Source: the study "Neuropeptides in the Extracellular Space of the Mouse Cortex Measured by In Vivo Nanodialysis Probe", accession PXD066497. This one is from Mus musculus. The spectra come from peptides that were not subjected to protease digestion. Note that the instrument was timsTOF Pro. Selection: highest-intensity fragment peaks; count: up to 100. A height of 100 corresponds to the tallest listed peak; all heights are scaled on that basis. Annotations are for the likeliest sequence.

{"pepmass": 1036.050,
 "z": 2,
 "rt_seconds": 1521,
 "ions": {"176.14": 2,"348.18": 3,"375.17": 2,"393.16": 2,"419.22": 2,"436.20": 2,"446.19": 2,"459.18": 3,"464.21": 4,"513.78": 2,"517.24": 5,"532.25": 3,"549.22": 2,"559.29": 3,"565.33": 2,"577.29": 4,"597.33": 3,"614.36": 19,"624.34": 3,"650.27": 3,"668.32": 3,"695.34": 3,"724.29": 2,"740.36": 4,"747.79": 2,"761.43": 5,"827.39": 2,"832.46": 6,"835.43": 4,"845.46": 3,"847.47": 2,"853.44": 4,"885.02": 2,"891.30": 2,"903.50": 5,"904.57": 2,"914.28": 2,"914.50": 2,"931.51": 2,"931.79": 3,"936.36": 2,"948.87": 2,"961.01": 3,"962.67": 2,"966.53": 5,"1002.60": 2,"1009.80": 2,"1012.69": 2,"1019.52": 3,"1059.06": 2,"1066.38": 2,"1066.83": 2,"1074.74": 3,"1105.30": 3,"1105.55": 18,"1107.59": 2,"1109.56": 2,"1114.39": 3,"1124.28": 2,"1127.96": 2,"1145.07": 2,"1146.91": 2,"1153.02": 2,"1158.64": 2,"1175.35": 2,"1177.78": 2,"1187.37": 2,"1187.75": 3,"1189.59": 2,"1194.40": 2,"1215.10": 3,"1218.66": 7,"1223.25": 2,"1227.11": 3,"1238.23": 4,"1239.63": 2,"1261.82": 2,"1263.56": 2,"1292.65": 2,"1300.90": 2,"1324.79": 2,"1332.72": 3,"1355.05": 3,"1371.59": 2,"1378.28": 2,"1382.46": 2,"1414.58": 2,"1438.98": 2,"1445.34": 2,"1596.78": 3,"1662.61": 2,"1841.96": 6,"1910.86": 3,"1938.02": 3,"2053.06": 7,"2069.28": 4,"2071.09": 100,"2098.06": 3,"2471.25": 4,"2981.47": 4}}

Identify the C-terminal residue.
N, that is, asparagine.

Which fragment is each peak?
614.36 -> y5; 761.43 -> y6; 832.46 -> y7; 903.50 -> y8; 1218.66 -> y11; 464.21 -> b5; 577.29 -> b6; 740.36 -> b7; 853.44 -> b8; 966.53 -> b9; 1239.63 -> b12; 597.33 -> y5-NH3; 375.17 -> b4-H2O; 559.29 -> b6-H2O; 835.43 -> b8-H2O; 1292.65 -> b13-H2O; 961.01 -> b18-H2O^2; 2071.09 -> precursor; 419.22 -> int AYAI

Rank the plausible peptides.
{"GTAYAIYLLAMAAFPKKQN": "99%"}

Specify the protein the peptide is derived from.
Cytochrome c oxidase subunit 7A2, mitochondrial (Cox7a2, P48771), residues 65 to 83.

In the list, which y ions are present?
y5, y6, y7, y8 and y11.